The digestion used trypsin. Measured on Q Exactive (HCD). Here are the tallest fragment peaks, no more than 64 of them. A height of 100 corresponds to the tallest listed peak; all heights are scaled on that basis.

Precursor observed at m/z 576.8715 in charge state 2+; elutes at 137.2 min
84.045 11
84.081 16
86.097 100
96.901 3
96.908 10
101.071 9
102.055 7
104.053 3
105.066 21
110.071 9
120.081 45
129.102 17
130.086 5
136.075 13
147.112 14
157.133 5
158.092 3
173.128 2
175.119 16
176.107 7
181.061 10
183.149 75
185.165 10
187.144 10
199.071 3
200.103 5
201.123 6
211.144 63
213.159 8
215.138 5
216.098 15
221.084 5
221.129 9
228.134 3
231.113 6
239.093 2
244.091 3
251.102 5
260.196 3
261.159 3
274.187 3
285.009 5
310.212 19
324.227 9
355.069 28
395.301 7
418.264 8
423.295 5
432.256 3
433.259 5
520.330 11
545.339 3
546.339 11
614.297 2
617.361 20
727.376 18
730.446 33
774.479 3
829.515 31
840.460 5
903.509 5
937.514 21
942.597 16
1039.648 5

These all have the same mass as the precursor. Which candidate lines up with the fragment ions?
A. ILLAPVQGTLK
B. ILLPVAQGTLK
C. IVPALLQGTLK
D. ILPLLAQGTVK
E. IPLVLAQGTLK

Candidate E.

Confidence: almost certain, 99%
Matched peaks: y1+ +K 147.112 | y2+ +L 260.196 | y4+ +GT 418.264 | y6+ +AQ 617.361 | y7+ +L 730.446 | y8+ +V 829.515 | y9+ +L 942.597 | y10+ +P 1039.648 | y10++ 520.330 | b2+ +IP 211.144 | b3+ +L 324.227 | b4+ +V 423.295 | y1-H2O+ 129.102 | y1-NH3+ 130.086 | b8-H2O+ 774.479 | a2+ 183.149 | a4+ 395.301 | internal LV-CO 185.165 | internal TL-CO 187.144 | internal AQ 200.103 | internal LV 213.159 | internal TL 215.138 | internal PLV 310.212 | imm Q-NH3 84.045 | imm K-NH3 84.081 | imm L/I 86.097 | imm Q 101.071